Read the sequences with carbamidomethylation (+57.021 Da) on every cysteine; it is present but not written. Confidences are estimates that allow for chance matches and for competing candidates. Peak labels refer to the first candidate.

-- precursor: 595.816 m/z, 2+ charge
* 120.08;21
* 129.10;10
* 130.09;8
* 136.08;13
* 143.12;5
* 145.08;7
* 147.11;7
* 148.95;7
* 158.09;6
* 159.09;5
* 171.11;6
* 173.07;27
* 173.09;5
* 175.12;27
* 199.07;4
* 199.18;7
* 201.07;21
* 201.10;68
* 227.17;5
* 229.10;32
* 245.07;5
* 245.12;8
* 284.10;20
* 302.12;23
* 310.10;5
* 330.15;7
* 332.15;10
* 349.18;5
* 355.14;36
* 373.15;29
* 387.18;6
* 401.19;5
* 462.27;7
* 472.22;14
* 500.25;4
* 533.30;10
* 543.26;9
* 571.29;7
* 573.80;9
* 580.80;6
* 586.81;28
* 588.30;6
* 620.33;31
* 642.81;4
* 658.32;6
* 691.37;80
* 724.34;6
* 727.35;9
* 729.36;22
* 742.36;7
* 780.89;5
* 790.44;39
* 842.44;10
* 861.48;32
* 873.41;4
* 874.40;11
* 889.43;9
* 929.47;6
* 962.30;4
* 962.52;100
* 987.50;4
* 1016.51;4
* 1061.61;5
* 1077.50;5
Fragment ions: nothing assigned
Top hit: no peptide assigned
Measured neutral mass: 1189.617 Da

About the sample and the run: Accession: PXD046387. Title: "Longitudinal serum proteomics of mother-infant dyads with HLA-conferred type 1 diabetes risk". The specimen is from Homo sapiens. Serum proteomes were profiled longitudinally in mother-infant dyads with HLA-conferred type 1 diabetes susceptibility, where infants were weaned to extensively hydrolyzed or regular infant formula. Maternal samples were taken in pregnancy, at delivery and postpartum, and infant samples from cord blood onward, to study feeding effects, dyad correlations and perinatal and age-related changes. Conditions of this sample: material: cord blood serum; clinical group: HLA-conferred type 1 diabetes risk; time: birth. The digest was prepared with trypsin. Measured on Q Exactive HF (HCD).